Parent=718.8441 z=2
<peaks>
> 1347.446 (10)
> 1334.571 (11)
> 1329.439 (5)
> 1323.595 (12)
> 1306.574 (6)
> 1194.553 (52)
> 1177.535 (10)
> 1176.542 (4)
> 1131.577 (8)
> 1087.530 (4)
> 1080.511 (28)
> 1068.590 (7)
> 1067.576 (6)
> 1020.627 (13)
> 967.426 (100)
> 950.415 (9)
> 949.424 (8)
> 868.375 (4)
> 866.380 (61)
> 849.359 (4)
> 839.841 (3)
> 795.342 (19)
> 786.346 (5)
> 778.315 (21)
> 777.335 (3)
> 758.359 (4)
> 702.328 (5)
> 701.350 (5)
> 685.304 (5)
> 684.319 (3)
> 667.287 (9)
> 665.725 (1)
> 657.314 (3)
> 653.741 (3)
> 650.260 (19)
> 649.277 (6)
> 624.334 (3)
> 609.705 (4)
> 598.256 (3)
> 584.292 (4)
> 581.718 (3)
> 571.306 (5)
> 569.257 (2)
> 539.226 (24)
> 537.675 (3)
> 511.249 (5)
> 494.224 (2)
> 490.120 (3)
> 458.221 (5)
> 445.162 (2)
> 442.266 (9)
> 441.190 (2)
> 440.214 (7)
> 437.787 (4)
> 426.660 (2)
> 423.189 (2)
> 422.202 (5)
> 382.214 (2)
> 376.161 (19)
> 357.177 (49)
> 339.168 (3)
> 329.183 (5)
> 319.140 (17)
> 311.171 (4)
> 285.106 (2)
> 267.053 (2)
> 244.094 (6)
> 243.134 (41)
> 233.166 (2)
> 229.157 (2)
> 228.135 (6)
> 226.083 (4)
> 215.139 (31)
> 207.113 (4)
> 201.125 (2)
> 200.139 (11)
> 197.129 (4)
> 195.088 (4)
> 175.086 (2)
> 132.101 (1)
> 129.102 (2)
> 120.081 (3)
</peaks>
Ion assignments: 319.14 y2, 376.16 y3, 539.23 y4, 667.29 y5, 795.34 y6, 866.38 y7, 967.43 y8, 1080.51 y9, 1194.55 y10, 1323.60 y11, 243.13 b2, 357.18 b3, 571.31 b5, 650.26 y5-NH3, 778.32 y6-NH3, 849.36 y7-NH3, 949.42 y8-H2O, 1176.54 y10-H2O, 1177.54 y10-NH3, 1306.57 y11-NH3, 339.17 b3-H2O, 624.33 b6-H2O, 215.14 a2, 329.18 a3, 195.09 int. GH, 200.14 int. NL-CO, 226.08 int. EN-H2O, 228.14 int. NL, 244.09 int. EN
Possible sequences:
#1 IENLTAQQYGHY 0.99
Precursor error: +0.3 ppm; Share of listed intensity explained: 72%; Bonds covered: 10 of 11; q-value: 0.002; Protein: Semaphorin-7A (SEMA7A, O75326); Protein's organism: Homo sapiens; Precursor neutral mass: 1435.674 Da; Stretches of unproven order: H11-Y12

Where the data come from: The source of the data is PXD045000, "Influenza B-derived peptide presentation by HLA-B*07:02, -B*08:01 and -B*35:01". Sample origin: Homo sapiens. Recorded for this sample: strain: C1R.B*07:02; material: B-lymphoblastoid cells; genotype: transfected with HLA-B*07:02; treatment: uninfected; extract: HLA class I peptides immunopurified with W6/32 antibody; fraction: pool 4. No digest: the peptides were measured without adding a protease. Tandem mass spectra were obtained on Q Exactive.